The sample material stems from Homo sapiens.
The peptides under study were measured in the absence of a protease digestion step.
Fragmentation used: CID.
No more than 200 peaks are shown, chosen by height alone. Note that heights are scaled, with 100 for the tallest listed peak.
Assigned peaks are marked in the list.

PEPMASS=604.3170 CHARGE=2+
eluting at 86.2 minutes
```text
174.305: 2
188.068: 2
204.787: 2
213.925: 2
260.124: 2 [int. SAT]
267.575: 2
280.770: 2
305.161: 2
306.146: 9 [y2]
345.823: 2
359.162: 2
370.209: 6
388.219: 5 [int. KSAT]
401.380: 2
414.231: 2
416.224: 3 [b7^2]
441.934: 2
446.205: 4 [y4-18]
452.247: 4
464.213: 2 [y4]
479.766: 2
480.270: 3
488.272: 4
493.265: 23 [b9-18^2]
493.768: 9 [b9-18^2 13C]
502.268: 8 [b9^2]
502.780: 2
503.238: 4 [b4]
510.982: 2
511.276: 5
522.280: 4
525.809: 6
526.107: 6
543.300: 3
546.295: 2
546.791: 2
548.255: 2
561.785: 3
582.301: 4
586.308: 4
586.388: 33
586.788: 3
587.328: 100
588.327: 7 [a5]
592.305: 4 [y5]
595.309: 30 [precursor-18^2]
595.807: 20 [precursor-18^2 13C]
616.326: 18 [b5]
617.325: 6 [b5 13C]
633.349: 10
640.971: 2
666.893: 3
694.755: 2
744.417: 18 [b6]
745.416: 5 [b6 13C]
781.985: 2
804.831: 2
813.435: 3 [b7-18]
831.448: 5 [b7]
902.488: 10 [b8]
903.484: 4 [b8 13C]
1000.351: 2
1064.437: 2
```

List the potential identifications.
RTMNIKSATW 99%